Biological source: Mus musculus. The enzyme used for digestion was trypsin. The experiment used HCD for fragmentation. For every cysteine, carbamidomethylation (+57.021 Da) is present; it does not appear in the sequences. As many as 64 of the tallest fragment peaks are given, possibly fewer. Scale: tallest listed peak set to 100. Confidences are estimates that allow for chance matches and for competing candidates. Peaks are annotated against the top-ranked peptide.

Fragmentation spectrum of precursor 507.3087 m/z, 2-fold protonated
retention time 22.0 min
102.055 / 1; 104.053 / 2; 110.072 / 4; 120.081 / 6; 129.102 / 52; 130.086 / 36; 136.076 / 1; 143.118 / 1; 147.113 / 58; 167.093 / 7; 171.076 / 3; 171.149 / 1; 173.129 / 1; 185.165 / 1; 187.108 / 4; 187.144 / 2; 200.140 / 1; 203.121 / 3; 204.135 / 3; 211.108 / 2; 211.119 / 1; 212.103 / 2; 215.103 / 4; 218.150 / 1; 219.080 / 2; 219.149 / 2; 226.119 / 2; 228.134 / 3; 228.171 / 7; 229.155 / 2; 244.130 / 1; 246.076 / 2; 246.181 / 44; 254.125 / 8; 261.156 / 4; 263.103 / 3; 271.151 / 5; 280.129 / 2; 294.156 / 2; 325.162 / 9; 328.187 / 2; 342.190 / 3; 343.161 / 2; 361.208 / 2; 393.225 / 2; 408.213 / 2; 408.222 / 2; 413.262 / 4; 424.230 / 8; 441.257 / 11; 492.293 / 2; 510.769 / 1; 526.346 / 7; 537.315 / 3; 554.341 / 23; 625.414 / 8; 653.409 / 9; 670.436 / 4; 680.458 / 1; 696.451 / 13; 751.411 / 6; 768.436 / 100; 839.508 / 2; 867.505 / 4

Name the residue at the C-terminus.
Residue: lysine (K).

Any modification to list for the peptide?
No modification to report.

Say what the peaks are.
y1 at 147.113; y2 at 246.181; y3 at 361.208; b2 at 271.151; b3 at 342.190; b4 at 441.257; b5 at 554.341; b6 at 653.409; b7 at 768.436; b8 at 867.505; y1-H2O at 129.102; y1-NH3 at 130.086; y2-H2O at 228.171; y2-NH3 at 229.155; b2-NH3 at 254.125; b3-NH3 at 325.162; b4-NH3 at 424.230; b5-NH3 at 537.315; b7-NH3 at 751.411; a4 at 413.262; a5 at 526.346; a6 at 625.414; a8 at 839.508; internal VD-CO at 187.108; internal VD at 215.103; internal IVD at 328.187

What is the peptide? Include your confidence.
NRAVIVDVK, 99%

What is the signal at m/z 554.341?
It is b5 at m/z 554.341: the first 5 residues (NRAVI), charge 1+.